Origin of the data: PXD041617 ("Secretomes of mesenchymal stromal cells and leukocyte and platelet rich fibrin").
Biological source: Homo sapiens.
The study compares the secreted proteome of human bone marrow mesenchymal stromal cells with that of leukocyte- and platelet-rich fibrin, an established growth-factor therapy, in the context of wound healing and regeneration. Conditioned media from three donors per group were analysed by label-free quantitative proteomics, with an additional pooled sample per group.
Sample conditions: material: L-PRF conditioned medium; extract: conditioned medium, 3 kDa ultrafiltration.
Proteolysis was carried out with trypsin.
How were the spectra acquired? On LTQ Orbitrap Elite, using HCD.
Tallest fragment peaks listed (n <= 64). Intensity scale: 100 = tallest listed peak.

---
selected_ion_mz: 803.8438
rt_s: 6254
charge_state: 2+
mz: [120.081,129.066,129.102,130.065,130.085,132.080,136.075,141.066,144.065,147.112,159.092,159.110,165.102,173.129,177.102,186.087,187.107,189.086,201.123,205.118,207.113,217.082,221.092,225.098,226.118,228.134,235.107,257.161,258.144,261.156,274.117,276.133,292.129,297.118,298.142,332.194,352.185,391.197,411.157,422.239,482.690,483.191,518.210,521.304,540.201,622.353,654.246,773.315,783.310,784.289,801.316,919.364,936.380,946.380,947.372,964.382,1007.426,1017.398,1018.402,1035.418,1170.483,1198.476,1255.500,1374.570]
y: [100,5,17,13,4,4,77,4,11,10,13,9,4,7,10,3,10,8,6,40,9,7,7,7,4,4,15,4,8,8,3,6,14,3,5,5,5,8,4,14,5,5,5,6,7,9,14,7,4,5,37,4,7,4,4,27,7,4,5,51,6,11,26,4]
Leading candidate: HSGEENFYAYGFSV
Assignment confidence: secure
Molecular formula: C74H95N17O24; Monoisotopic mass: 1605.6736 Da; Mass error: -0.3 ppm; Share of listed intensity explained: 69%; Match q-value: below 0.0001; Protein: C4b-binding protein alpha chain (C4BPA, P04003); Protein positions: 186-199
Explained peaks: 120.081 (imm F); 136.075 (imm Y); 1035.418 (b9); 205.118 (y2); 801.316 (b7); 964.382 (b8); 1255.500 (b11); 235.107 (internal YA); 654.246 (b6); 292.129 (internal AYG); 1198.476 (b10); 187.107 (y2-H2O); 207.113 (internal YA-CO); 391.197 (y4-H2O); 936.380 (a8); 225.098 (b2); 773.315 (a7); 221.092 (internal YG); 540.201 (b5); 1170.483 (a10); 483.191 (b8^2 iso1); 1018.402 (b9-NH3); 482.690 (b8^2); 518.210 (b9^2); 352.185 (y3); 784.289 (b7-NH3); 946.380 (b8-H2O); 1017.398 (b9-H2O); 411.157 (b4); 783.310 (b7-H2O)